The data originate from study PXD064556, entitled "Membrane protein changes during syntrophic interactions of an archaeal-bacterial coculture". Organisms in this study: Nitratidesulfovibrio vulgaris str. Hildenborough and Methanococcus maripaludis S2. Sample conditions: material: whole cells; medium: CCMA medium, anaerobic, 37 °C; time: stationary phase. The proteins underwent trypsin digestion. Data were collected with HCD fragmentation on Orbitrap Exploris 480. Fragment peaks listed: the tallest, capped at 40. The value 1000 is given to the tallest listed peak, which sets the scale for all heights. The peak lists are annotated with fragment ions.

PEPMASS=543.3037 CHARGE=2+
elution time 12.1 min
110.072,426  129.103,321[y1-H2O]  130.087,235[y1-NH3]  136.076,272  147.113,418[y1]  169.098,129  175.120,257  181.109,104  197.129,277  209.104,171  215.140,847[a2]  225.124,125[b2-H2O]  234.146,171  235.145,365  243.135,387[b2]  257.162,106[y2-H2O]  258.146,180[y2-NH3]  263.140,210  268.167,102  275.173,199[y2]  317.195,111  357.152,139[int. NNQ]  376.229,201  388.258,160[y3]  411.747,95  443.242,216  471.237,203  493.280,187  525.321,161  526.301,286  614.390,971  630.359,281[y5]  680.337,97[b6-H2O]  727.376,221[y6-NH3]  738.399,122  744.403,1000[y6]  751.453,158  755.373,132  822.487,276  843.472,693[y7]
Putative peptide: ELVNNQIQK - 99%
PTMs: none
Precursor error: +4.8 ppm
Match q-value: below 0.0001
Species: Methanococcus maripaludis
Precursor neutral mass: 1084.593 Da
Likely also present: VYAHPVALSK (2+, m/z 542.81): y2 = 234.15; b2 = 263.14; b4 = 471.24; y6 = 614.39; b7 = 738.40; y7 = 751.45; y8 = 822.49